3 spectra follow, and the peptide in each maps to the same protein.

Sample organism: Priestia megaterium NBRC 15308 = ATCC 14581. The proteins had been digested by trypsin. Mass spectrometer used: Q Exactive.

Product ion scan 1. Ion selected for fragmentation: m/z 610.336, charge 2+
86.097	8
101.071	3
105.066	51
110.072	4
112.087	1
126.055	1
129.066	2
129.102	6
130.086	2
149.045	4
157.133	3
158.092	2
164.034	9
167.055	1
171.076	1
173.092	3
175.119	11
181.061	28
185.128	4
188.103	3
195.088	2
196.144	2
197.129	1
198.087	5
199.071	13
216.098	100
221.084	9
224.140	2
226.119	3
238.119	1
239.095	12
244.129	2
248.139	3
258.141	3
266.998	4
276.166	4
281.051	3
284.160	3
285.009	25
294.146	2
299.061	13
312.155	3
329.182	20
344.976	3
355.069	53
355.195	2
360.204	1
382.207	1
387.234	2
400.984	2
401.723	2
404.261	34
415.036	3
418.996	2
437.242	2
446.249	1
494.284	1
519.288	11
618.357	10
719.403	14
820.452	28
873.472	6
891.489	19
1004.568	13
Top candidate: SQLATTVDKTR (prob. 0.99)
Peak labels: 175.12 [y1], 276.17 [y2], 404.26 [y3], 519.29 [y4], 618.36 [y5], 719.40 [y6], 360.20 [y6²⁺], 820.45 [y7], 891.49 [y8], 446.25 [y8²⁺], 1004.57 [y9], 216.10 [b2], 329.18 [b3], 158.09 [y1-NH3], 387.23 [y3-NH3], 401.72 [y7-H2O²⁺], 873.47 [y8-H2O], 437.24 [y8-H2O²⁺], 198.09 [b2-H2O], 199.07 [b2-NH3], 312.16 [b3-NH3], 382.21 [b4-H2O], 188.10 [a2], 157.13 [int(LA-CO)], 173.09 [int(AT)], 185.13 [int(LA)], 244.13 [int(DK)], 86.10 [imm(L/I)], 101.07 [imm(Q)], 112.09 [imm(R-NH3)]

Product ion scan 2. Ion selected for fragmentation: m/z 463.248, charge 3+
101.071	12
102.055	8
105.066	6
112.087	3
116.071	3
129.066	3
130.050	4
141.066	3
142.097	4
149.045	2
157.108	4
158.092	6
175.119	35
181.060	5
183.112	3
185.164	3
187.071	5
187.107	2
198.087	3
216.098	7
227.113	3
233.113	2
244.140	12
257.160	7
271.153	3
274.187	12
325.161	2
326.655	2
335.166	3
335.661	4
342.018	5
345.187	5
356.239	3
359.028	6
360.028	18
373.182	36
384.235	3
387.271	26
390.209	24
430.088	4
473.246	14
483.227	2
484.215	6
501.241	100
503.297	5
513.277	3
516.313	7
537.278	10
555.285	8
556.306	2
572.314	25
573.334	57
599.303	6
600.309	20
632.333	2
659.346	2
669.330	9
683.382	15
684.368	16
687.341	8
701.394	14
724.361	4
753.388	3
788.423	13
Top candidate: RSEQVSQGEIVR (prob. 0.99)
Peak labels: 175.12 [y1], 274.19 [y2], 387.27 [y3], 516.31 [y4], 573.33 [y5], 701.39 [y6], 788.42 [y7], 244.14 [b2], 373.18 [b3], 501.24 [b4], 600.31 [b5], 687.34 [b6], 157.11 [y1-H2O], 158.09 [y1-NH3], 257.16 [y2-NH3], 556.31 [y5-NH3], 683.38 [y6-H2O], 684.37 [y6-NH3], 227.11 [b2-NH3], 483.23 [b4-H2O], 484.22 [b4-NH3], 669.33 [b6-H2O], 335.17 [b6-H2O²⁺], 335.66 [b6-NH3²⁺], 345.19 [a3], 473.25 [a4], 572.31 [a5], 659.35 [a6], 187.07 [int(GE)], 187.11 [int(VS)], 198.09 [int(SQ-H2O)], 216.10 [int(SQ)], 101.07 [imm(Q)], 102.06 [imm(E)], 112.09 [imm(R-NH3)]

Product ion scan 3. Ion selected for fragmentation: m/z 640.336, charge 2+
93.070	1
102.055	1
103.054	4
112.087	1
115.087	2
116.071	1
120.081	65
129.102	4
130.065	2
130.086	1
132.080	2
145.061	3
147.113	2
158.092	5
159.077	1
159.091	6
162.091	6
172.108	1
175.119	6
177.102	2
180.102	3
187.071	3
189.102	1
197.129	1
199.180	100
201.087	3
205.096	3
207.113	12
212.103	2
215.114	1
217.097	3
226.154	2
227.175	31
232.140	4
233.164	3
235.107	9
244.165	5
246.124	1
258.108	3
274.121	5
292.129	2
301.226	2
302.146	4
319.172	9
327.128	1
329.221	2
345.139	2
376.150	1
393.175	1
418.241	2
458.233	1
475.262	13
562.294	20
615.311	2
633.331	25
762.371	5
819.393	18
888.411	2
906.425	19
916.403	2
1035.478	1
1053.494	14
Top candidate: LIFSGEASGVSGR (prob. 0.99)
Peak labels: 175.12 [y1], 232.14 [y2], 319.17 [y3], 418.24 [y4], 475.26 [y5], 562.29 [y6], 633.33 [y7], 762.37 [y8], 819.39 [y9], 906.43 [y10], 1053.49 [y11], 227.18 [b2], 158.09 [y1-NH3], 215.11 [y2-NH3], 302.15 [y3-NH3], 458.23 [y5-NH3], 888.41 [y10-H2O], 1035.48 [y11-H2O], 199.18 [a2], 145.06 [int(SG)], 159.08 [int(AS)], 187.07 [int(GE)], 201.09 [int(EA)], 207.11 [int(FS-CO)], 217.10 [int(FS-H2O)], 235.11 [int(FS)], 258.11 [int(GEA)], 292.13 [int(FSG)], 345.14 [int(SGEA)], 102.06 [imm(E)], 112.09 [imm(R-NH3)], 120.08 [imm(F)]

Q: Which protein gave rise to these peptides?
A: Zinc-ribbon domain-containing protein (BG04_3385, A0A0B6AJZ5).

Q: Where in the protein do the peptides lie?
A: LIFSGEASGVSGR (40-52), RSEQVSQGEIVR (217-228), SQLATTVDKTR (229-239).

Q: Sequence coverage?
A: covered=36; length=285 residues; coverage=13%